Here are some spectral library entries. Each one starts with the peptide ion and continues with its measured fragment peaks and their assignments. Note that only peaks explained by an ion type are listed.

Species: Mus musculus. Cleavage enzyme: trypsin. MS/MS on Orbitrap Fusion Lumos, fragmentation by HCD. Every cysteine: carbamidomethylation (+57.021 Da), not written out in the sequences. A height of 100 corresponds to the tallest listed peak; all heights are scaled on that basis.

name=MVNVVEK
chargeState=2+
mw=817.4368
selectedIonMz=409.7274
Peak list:
129.103, 35.2 y_1-H2O;
130.087, 9.6 y_1-NH3;
147.113, 19.0 y_1;
186.124, 13.1 int. VN-CO;
203.122, 100.0 a_2;
214.119, 27.3 int. VN;
229.119, 5.3 int. VE;
231.117, 13.9 b_2;
258.144, 14.5 y_2-H2O;
276.156, 19.0 y_2;
313.188, 23.8 int. VNV;
345.160, 6.7 b_3;
375.226, 28.9 y_3;
412.258, 4.5 int. VNVV;
442.234, 3.8 int. NVVE;
474.299, 11.4 y_4;
588.337, 69.9 y_5;
687.407, 47.3 y_6
How sure: 0.99

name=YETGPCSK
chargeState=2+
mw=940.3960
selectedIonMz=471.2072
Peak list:
129.102, 1.5 y_1-H2O;
131.082, 4.6 int. TG-CO;
136.076, 9.1 imm(Y);
147.113, 1.9 y_1;
159.077, 3.5 int. TG;
230.097, 2.9 int. PC-CO;
234.146, 5.3 y_2;
246.119, 7.7 y_4++;
258.091, 12.0 int. PC;
265.119, 28.2 a_2;
275.104, 9.2 b_2-H2O;
293.114, 2.1 b_2;
376.168, 1.1 y_3-H2O;
394.178, 8.1 y_3;
473.218, 3.7 y_4-H2O;
491.230, 100.0 y_4;
631.291, 1.4 y_6-H2O;
649.300, 44.0 y_6
How sure: 0.90
Other candidates: EYTGPCSK	0.05

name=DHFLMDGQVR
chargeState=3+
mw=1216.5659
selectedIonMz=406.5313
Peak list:
110.072, 4.2 imm(H);
120.080, 20.6 imm(F);
175.119, 23.0 y_1;
253.094, 39.9 b_2;
257.162, 8.1 y_2-NH3;
274.189, 30.4 y_2;
382.146, 9.1 b_3-H2O;
400.163, 100.0 b_3;
402.245, 7.8 y_3;
459.268, 43.8 y_4;
485.252, 8.9 a_4;
513.244, 45.4 b_4;
556.286, 15.6 y_5-H2O;
574.295, 58.1 y_5
How sure: 0.99

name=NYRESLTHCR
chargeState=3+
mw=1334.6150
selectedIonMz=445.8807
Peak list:
110.071, 24.3 imm(H);
112.087, 9.6 imm(R-NH3);
136.075, 10.7 imm(Y);
175.119, 17.8 y_1;
236.609, 51.3 y_3++;
278.125, 9.1 y_4-H2O++;
287.133, 32.5 y_4++;
317.136, 8.5 b_5-NH3++;
325.651, 14.6 b_5++;
335.152, 46.8 y_2;
439.878, 26.9 precursor-H2O+++;
472.210, 100.0 y_3;
521.251, 12.8 y_8-NH3++;
529.764, 16.4 y_8++;
573.259, 89.2 y_4;
611.298, 45.2 y_9++;
622.297, 14.5 a_5;
632.283, 16.1 b_5-H2O;
633.264, 15.7 b_5-NH3;
650.293, 65.4 b_5;
735.385, 36.0 a_6;
763.381, 47.3 b_6;
864.424, 16.8 b_7
How sure: 0.99